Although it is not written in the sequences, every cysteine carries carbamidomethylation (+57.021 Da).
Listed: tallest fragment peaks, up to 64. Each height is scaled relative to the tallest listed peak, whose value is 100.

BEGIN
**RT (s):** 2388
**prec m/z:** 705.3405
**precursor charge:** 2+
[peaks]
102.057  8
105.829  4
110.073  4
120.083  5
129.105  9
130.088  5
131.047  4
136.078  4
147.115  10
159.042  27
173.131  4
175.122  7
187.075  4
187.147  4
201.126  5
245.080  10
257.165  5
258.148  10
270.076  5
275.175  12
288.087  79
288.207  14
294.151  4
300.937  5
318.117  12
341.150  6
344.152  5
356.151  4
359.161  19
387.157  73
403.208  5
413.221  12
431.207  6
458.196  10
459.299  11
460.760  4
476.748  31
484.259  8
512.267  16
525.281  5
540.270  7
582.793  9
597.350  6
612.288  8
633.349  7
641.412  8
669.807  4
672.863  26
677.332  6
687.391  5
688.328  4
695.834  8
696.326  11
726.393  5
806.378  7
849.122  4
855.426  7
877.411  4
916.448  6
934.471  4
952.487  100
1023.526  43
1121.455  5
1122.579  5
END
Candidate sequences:
1. [Carbamyl]-DEVAPEELAHEK 90%
Modifications: carbamylation on the N-terminus
Formula: C59H92N16O24
Calculated monoisotopic mass: 1408.6470 Da
Precursor error: +13.8 ppm
Explained intensity: 65%
Cleavages seen: 10 of 11
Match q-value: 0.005
From protein: Elongation factor Ts (tsf, A0A1D2K631)
Location: 196-207
Protein's organism: Brochothrix thermosphacta
Residues the ladder does not order: H10-E11
Annotation: 102.057 -> immonium E, 110.073 -> immonium H, 129.105 -> y1-H2O, 130.088 -> y1-NH3, 131.047 -> a1, 147.115 -> y1, 159.042 -> b1, 258.148 -> y2-H2O, 270.076 -> b2-H2O, 288.087 -> b2, 356.151 -> int(PEE), 359.161 -> a3, 387.157 -> b3, 413.221 -> y3, 458.196 -> b4, 476.748 -> y8++, 484.259 -> y4, 512.267 -> y9++, 597.350 -> y5, 677.332 -> int(PEELAH), 726.393 -> y6, 855.426 -> y7, 934.471 -> y8-H2O, 952.487 -> y8, 1023.526 -> y9

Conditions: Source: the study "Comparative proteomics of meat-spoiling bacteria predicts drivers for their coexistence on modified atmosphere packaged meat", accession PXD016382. Conditions of this sample: material: bacterial cells; medium: meat simulation medium; time: exponential growth phase. Protein digestion was performed with trypsin. Spectra were acquired by HCD fragmentation; the instrument was Q Exactive HF-X.